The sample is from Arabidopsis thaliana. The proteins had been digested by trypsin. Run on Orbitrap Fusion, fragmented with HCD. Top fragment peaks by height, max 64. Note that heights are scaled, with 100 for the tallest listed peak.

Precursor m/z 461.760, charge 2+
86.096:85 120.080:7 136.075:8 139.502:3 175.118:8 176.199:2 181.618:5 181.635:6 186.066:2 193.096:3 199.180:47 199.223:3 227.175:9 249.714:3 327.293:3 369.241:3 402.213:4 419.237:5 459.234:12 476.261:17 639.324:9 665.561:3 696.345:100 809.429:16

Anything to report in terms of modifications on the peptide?
No modification to report.

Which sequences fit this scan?
  LLGYGPFR | very strong, 99%

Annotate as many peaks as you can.
y(1) 175.12, y(3) 419.24, y(4) 476.26, y(5) 639.32, y(6) 696.35, y(7) 809.43, b(2) 227.18, y(3)-NH3 402.21, y(4)-NH3 459.23, a(2) 199.18, immonium L/I 86.10, immonium F 120.08, immonium Y 136.08

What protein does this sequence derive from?
Probable inactive ATP-dependent zinc metalloprotease FTSHI 5, chloroplastic (FTSHI5, F4J3N2), residues 726 to 733 (not unique: other genes encoding it, 4).

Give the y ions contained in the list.
y1, y3, y4, y5, y6 and y7.

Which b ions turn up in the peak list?
b2.

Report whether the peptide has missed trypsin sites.
It has none.